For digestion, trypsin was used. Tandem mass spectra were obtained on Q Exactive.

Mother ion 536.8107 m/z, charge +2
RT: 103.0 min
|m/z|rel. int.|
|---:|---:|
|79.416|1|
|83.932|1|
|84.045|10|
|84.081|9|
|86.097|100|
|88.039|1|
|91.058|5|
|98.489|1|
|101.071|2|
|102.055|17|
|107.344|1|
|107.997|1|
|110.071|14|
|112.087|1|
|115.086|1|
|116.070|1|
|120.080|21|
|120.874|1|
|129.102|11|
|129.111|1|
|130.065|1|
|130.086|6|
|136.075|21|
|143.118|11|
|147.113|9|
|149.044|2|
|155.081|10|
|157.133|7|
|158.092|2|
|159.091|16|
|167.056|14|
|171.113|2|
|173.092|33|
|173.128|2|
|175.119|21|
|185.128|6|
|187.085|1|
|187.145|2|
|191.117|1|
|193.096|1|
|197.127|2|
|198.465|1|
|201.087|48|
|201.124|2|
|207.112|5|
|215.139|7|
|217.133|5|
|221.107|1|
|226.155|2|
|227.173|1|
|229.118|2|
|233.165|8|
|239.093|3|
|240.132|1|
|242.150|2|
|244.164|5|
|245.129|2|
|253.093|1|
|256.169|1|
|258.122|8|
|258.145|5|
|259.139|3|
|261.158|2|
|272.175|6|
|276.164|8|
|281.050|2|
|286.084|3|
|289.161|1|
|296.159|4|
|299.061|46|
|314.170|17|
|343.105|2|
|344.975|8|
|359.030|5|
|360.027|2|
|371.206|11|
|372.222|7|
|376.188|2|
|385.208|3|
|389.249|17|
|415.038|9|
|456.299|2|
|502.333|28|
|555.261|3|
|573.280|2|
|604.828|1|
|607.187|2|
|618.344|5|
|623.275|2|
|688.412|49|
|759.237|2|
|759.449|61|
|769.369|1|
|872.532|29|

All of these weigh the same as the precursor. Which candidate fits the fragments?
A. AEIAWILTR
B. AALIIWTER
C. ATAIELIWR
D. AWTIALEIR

Answer A: AEIAWILTR.

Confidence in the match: 99%
Ions assigned:
86.097 L/I immonium
759.449 y6
688.412 y5
201.087 b2
173.092 a2
872.532 y7
502.333 y4
175.119 y1
102.055 E immonium
314.170 b3
389.249 y3
159.091 W immonium
371.206 internal IAW
84.045 E-H2O immonium
276.164 y2
258.122 internal AW
372.222 y3-NH3
215.139 internal LT
157.133 internal IA-CO
185.128 internal IA
296.159 b3-H2O
259.139 y2-NH3
385.208 b4
197.127 internal LT-H2O
187.145 internal LT-CO
158.092 y1-NH3
112.087 R-NH3 immonium
227.173 internal IL